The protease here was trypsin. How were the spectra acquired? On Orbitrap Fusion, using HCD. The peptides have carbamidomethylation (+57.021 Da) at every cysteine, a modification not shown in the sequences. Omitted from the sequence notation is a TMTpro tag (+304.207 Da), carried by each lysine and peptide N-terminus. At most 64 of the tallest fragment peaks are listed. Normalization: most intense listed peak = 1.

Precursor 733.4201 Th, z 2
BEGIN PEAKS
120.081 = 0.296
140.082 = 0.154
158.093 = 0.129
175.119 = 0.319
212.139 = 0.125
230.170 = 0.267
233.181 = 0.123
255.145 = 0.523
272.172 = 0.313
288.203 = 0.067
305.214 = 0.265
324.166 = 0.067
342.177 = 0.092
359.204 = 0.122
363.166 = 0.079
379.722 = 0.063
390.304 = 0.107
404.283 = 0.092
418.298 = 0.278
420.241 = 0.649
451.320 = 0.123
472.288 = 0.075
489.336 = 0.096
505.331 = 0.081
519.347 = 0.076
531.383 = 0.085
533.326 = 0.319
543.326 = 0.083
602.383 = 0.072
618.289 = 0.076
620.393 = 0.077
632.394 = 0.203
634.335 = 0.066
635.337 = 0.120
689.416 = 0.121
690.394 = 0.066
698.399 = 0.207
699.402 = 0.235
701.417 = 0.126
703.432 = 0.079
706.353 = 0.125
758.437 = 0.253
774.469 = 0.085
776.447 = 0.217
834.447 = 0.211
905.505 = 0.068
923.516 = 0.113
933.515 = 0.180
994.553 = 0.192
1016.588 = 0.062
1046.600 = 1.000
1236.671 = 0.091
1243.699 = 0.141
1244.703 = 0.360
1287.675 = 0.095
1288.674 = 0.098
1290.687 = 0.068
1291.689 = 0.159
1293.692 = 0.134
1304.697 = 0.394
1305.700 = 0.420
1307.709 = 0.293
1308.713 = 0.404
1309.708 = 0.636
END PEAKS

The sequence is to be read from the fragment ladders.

Taking the precursor at m/z 733.4201 with its charge of 2+, we get a neutral mass of 1464.826 Da.

The y-ion series, read from the C-terminus, with a start of 19.018 (water plus a proton):
y1 175.119: +156.101 = R
y2 272.172: +97.053 = P
y3 359.204: +87.032 = S
y4 472.288: +113.084 = L/I
y5 543.326: +71.038 = A
y6 690.394: +147.068 = F
y8 834.447: +144.053 = a mass that would fit G + S
y9 933.515: +99.068 = V
y10 1046.600: +113.085 = L/I
Delta mass, final y ion to intact peptide (MH+): 419.23 = D with the terminal +304.21

b series, reading in from the N-terminus, initial value a proton (1.007):
b1 420.241: +419.234 = D with the terminal +304.21
b2 533.326: +113.085 = L/I
b3 632.394: +99.068 = V
b4 689.416: +57.022 = G
b5 776.447: +87.031 = S
b6 923.516: +147.069 = F
b7 994.553: +71.037 = A

So the match is DLVGSFALSPR, and its mass works out to 1464.826 Da. Caveat: nothing in these steps tells L from I.

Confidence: confident
Marked peaks: imm. F 120.081 | y1-NH3 158.093 | y1 175.119 | y2-NH3 255.145 | y2 272.172 | tag ion 305.214 | y3-NH3 342.177 | y3 359.204 | GSFA internal 363.166 | b1 420.241 | y4 472.288 | a2 505.331 | b2 533.326 | y5 543.326 | b3 632.394 | b4 689.416 | y6 690.394 | b5-H2O 758.437 | b5 776.447 | y8 834.447 | b6-H2O 905.505 | b6 923.516 | y9 933.515 | b7 994.553 | y10 1046.600